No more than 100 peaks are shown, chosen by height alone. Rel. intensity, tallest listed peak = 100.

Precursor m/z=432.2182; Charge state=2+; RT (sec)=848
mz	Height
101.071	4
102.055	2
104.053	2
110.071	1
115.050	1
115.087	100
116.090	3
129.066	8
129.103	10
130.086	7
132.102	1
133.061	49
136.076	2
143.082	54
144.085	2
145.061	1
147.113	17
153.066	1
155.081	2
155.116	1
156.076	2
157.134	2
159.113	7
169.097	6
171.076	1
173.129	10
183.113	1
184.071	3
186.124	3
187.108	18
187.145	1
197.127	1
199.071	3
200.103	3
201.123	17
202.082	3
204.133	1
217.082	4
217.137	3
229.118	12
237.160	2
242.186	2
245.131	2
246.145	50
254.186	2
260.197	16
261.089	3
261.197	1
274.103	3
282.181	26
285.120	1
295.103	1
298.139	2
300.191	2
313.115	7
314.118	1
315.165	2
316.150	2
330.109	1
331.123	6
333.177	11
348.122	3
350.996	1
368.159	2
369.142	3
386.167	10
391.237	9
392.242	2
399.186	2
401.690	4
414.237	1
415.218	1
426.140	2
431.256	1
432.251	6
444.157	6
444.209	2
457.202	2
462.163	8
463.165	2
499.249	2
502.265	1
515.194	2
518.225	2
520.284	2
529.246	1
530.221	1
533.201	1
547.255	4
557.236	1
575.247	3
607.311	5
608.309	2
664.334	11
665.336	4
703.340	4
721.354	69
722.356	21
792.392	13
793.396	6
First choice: AAGGSEMLK
Chance of being right: 99%
Competing matches: none found
Mods: none
Formula: C35H62N10O13S
Peptide ends: one end was not made by the enzyme
Fragment matches: 101.07 is internal AG-CO | 102.06 is E immonium | 104.05 is M immonium | 115.05 is internal GG | 115.09 is a2+ | 116.09 is a2+ 13C | 129.07 is internal AG | 129.10 is y1-H2O+ | 130.09 is y1-NH3+ | 143.08 is b2+ | 144.09 is b2+ 13C | 145.06 is internal GS | 147.11 is y1+ | 184.07 is internal GGS-H2O | 199.07 is internal SE-H2O | 200.10 is b3+ | 202.08 is internal GGS | 217.08 is internal SE | 217.14 is internal ML-CO | 242.19 is y2-H2O+ | 245.13 is internal ML | 260.20 is y2+ | 261.09 is internal EM | 274.10 is internal GSE | 330.11 is internal SEM-H2O | 331.12 is internal GGSE | 348.12 is internal SEM | 391.24 is y3+ | 392.24 is y3+ 13C | 502.27 is y4-H2O+ | 520.28 is y4+ | 607.31 is y5+ | 608.31 is y5+ 13C | 664.33 is y6+ | 665.34 is y6+ 13C | 703.34 is y7-H2O+ | 721.35 is y7+ | 722.36 is y7+ 13C | 792.39 is y8+ | 793.40 is y8+ 13C

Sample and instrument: Protease for the digest: trypsin. Peptides were fragmented with HCD and the spectra were recorded on Q Exactive HF.